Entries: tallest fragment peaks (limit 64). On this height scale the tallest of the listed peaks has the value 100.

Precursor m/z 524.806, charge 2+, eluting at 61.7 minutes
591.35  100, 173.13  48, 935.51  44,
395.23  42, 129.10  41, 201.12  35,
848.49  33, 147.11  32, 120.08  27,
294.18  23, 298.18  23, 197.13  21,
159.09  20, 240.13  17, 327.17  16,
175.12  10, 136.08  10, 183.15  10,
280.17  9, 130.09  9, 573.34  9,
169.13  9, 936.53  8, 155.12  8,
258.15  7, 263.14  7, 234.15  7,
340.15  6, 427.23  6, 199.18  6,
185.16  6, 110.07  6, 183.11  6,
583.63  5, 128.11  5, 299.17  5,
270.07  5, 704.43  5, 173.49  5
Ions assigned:
120.08 → imm. F
129.10 → y1-H2O
130.09 → y1-NH3
147.11 → y1
169.13 → PV-CO internal
173.13 → a2
183.11 → b2-H2O
197.13 → PV internal
201.12 → b2
240.13 → b3-H2O
258.15 → b3
280.17 → SIP-H2O internal
294.18 → y2
298.18 → SIP internal
327.17 → b4-H2O
395.23 → y3
573.34 → y5-H2O
591.35 → y5
704.43 → y6
848.49 → y8
935.51 → y9
Proposed sequence: LSGSIPVTFK 0.99
Mods: none | Formula: C49H81N11O14 | Monoisotopic mass: 1047.5964 Da | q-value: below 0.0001 | Protein's organism: Solanum lycopersicum | Measured neutral mass: 1047.597 Da

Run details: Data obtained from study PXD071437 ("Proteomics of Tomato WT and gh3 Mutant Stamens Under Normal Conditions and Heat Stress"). In terms of species, the sample is from Solanum lycopersicum. Recorded for this sample: strain: Micro-Tom; material: stamens from 10 mm floral buds. The protease used was trypsin. MS used: Q Exactive.